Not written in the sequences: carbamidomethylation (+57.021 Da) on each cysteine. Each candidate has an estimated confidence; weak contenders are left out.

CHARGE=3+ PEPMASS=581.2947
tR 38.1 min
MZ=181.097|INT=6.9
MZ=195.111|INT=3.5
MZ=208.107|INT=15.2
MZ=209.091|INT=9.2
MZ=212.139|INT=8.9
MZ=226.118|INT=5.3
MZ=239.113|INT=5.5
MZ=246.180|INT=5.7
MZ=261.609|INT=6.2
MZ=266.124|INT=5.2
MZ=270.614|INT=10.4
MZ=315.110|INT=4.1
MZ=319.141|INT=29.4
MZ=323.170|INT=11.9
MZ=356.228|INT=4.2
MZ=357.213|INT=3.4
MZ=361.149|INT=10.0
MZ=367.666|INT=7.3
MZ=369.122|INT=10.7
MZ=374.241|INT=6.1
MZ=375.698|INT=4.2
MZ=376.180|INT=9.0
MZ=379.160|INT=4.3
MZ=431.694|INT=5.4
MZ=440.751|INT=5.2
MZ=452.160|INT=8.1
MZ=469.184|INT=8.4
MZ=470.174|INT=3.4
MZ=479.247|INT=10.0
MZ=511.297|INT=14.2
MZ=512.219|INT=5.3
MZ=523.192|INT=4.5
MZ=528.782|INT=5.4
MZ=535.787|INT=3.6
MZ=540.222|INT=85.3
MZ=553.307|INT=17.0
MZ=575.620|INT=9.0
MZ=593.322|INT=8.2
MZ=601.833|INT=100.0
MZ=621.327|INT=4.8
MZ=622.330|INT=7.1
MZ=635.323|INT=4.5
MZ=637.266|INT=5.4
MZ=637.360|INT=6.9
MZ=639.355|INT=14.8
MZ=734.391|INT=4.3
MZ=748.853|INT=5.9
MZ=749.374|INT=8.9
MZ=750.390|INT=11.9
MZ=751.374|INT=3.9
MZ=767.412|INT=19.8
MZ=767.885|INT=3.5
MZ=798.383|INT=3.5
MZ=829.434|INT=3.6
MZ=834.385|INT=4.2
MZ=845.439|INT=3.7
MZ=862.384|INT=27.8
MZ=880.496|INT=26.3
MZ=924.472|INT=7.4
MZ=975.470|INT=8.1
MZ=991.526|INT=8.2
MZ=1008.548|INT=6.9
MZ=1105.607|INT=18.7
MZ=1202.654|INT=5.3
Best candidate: QPCT(-h2o)APPQLQQHQVK 0.90
PTMs: dehydration on T4; Molecular formula: C75H120N24O22S; Precursor error: -6.1 ppm; Explained intensity: 73%; Bonds covered: 12 of 14; Order not fixed by the main ion series: Q1-P2, C3-T4
Explained peaks: 601.83: y10²⁺, 540.22: b5, 862.38: b8, 880.50: y7, 767.41: y6, 1105.61: y9, 553.31: y9²⁺, 208.11: b2-H2O, 639.36: y5, 511.30: y4, 323.17: internal-PPQ, 750.39: y6-NH3, 369.12: b3-NH3, 209.09: b2-NH3, 575.62: parent-NH3³⁺, 469.18: b4, 991.53: y8-NH3, 593.32: y10-NH3²⁺, 975.47: b9, 452.16: b4-NH3, 622.33: y5-NH3, 1008.55: y8, 374.24: y3, 748.85: b13²⁺, 246.18: y2, 1202.65: y10, 226.12: b2, 440.75: y7²⁺, 266.12: internal-QH, 523.19: b5-NH3, 375.70: y6-NH3²⁺, 356.23: y3-H2O, 834.39: a8, 315.11: internal-CT(-h2o)A, 195.11: internal-PP, 798.38: b14²⁺, 357.21: y3-NH3

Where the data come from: Sample from Cricetulus griseus. The proteins underwent trypsin digestion. MS instrument: Orbitrap Eclipse | fragmentation: HCD.